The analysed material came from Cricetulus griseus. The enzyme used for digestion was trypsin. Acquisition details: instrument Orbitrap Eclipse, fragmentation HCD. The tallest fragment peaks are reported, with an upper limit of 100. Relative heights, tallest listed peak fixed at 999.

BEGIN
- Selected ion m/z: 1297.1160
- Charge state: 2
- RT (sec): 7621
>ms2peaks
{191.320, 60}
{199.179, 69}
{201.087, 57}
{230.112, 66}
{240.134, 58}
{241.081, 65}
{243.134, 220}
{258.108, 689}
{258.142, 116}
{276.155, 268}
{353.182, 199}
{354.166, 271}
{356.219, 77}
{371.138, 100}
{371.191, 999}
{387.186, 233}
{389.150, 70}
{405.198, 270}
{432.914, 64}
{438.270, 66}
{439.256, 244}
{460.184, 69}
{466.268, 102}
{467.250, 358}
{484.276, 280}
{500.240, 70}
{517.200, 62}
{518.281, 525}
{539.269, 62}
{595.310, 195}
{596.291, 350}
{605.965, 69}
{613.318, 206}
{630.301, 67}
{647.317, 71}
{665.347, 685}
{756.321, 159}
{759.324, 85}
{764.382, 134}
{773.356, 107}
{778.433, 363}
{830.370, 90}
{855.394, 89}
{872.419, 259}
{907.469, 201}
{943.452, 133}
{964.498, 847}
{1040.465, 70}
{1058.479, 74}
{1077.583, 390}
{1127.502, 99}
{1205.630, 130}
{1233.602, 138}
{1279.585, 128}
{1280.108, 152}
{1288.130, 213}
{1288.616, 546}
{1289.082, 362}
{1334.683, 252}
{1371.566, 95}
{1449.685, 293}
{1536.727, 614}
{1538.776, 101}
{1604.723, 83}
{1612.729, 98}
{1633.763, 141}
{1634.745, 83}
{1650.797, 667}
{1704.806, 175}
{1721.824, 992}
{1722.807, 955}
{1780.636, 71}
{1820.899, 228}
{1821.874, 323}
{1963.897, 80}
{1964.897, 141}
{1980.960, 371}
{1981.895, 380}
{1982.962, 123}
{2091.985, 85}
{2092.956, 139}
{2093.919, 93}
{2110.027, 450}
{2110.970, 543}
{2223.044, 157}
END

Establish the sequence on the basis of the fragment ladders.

Neutral mass 2592.217 Da (precursor m/z 1297.1160, 2+).

Here is the y series, read from the C-terminus and starting from water plus a proton (19.018):
y2 276.155: +257.137 = perhaps E + K, or R + T (order unknown)
y3 405.198: +129.043 = E
y4 518.281: +113.083 = L/I
y5 665.347: +147.066 = F
y6 778.433: +113.086 = L/I
y7 907.469: +129.036 = E
y8 964.498: +57.029 = G
y9 1077.583: +113.085 = L/I
y10 1205.630: +128.047 = Q
y11 1334.683: +129.053 = E
y13 1536.727: +202.044 = perhaps D + S (order unknown)
y15 1721.824: +185.097 = perhaps A + N, or G + K, or G + Q (order unknown)
y16 1820.899: +99.075 = V
y ion 2223.044: +402.145 = residues left unassigned
Going from the last y ion to the whole peptide (MH+): 370.18 = residues left unassigned

b-ion series, N-terminus onward, starting at 1.007 (a proton):
b2 258.108: +257.101 = perhaps A + W, or C(+57.02) + P, or E + Q (order unknown)
b3 371.191: +113.083 = L/I
b4 484.276: +113.085 = L/I
b5 613.318: +129.042 = E
b6 773.356: +160.038 = C(+57.02)
b7 872.419: +99.063 = V
b8 943.452: +71.033 = A

The complement of y 1536.727 lies 114.05 from b 943.452: N

Reading, N- to C-terminus: {257.101}LLEC[Carbamidomethyl]VAN{202.044}EQLGELFLE{257.137} (unresolved stretches are given as masses). Leu and Ile weigh the same, so both are written L.

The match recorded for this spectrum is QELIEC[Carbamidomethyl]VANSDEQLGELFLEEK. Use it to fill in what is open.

The gap of 257.101 is QE, calculated 257.101.
The gap of 202.044 is SD, calculated 202.059.
The gap of 257.137 is EK, calculated 257.138.
Peptide mass: 2592.227 Da (calculated).

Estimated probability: 0.99
Annotated peaks: a2 = 230.112, b2-NH3 = 241.081, int. EL = 243.134, b2 = 258.108, y2-H2O = 258.142, y2 = 276.155, b3-H2O = 353.182, b3-NH3 = 354.166, int. ELI = 356.219, int. EC[Carbamidomethyl]V-H2O = 371.138, b3 = 371.191, y3-H2O = 387.186, int. EC[Carbamidomethyl]V = 389.150, y3 = 405.198, int. EC[Carbamidomethyl]VA = 460.184, b4-H2O = 466.268, b4-NH3 = 467.250, b4 = 484.276, y4 = 518.281, b5-H2O = 595.310, b5-NH3 = 596.291, b5 = 613.318, y5 = 665.347, b6-NH3 = 756.321, b6 = 773.356, y6 = 778.433, b7-NH3 = 855.394, b7 = 872.419, y7 = 907.469, b8 = 943.452, y8 = 964.498, b9-NH3 = 1040.465, y9 = 1077.583, b10-NH3 = 1127.502, y10 = 1205.630, prec-H2O²⁺ = 1288.130, prec-NH3²⁺ = 1288.616, y11 = 1334.683, b12-NH3 = 1371.566, y13 = 1536.727, b14-NH3 = 1612.729, y14-NH3 = 1633.763, y14 = 1650.797, y15-NH3 = 1704.806, y15 = 1721.824, y16 = 1820.899, y17-NH3 = 1963.897, y17-NH3+i = 1964.897, y18-NH3 = 2092.956, y19 = 2223.044